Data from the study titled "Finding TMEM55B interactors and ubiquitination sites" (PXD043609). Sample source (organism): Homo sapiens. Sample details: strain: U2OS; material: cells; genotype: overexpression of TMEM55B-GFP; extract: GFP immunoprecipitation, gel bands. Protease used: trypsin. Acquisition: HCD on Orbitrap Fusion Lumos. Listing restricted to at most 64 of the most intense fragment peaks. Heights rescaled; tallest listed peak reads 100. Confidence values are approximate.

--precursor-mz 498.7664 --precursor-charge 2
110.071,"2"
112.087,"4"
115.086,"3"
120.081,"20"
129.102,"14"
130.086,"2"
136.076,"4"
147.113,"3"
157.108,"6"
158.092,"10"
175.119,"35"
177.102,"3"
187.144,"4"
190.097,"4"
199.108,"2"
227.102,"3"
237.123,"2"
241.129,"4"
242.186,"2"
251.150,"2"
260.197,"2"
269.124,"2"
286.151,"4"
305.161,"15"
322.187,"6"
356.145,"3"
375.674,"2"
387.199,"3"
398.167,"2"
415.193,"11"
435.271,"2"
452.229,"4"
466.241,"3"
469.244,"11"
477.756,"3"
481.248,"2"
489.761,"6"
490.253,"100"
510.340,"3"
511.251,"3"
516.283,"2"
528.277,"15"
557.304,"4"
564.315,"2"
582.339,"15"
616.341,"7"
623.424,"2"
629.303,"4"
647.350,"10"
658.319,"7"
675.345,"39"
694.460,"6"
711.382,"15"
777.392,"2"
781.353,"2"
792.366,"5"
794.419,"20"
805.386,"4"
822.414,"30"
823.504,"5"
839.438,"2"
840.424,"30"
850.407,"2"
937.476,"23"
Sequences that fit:
  REELFFR | very high, 99%
Modified residues: none | Elemental formula: C46H69N13O12 | Calculated monoisotopic mass: 995.5189 Da | Precursor error: -0.6 ppm | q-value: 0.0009 | Protein match: Phospholipid-transporting ATPase IH (ATP11A, P98196) | Species: Homo sapiens | Observed mass: 995.518 Da
Peaks accounted for: 112.087 [Imm-R-NH3], 120.081 [Imm-F], 157.108 [y1-H2O], 158.092 [y1-NH3], 175.119 [y1], 269.124 [b2-NH3], 286.151 [b2], 305.161 [y2-NH3], 322.187 [y2], 387.199 [a3], 398.167 [b3-NH3], 415.193 [b3], 452.229 [y3-NH3], 489.761 [parent-H2O++], 490.253 [parent-NH3++], 511.251 [b4-NH3], 528.277 [b4], 582.339 [y4], 647.350 [a5], 658.319 [b5-NH3], 675.345 [b5], 711.382 [y5], 794.419 [a6], 805.386 [b6-NH3], 822.414 [b6], 840.424 [y6]